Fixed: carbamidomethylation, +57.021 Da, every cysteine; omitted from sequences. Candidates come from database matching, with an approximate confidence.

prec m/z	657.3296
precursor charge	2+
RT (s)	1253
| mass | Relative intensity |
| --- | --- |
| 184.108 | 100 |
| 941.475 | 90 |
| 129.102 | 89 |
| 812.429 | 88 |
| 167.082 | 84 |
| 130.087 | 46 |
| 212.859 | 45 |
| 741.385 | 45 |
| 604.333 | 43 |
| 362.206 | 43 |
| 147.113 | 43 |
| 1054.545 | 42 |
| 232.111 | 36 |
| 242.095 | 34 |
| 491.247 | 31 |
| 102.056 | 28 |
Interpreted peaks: 147.113: y1+ +K, 362.206: y4+ +SGA, 491.247: y5+ +E, 604.333: y6+ +I, 741.385: y7+ +H, 812.429: y8+ +A, 941.475: y9+ +E, 1054.545: y10+ +L, 129.102: y1-H2O+, 130.087: y1-NH3+, 242.095: b2-H2O+, 232.111: a2+, 102.056: immonium E
Best match: QMLEAHIESGAK, probability 0.99
Modified residues: none
Elemental formula: C55H92N16O19S
Error: +0.1 ppm
Intensity explained: 74%
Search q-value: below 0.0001
Order not fixed by the main ion series: Q1-M2, S9-A11

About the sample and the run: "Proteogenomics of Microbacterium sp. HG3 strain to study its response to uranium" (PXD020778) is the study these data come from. Species: Microbacterium sp. Sample conditions: strain: HG3. Peptides were produced with trypsin as the protease. Tandem mass spectra were obtained on Q Exactive HF.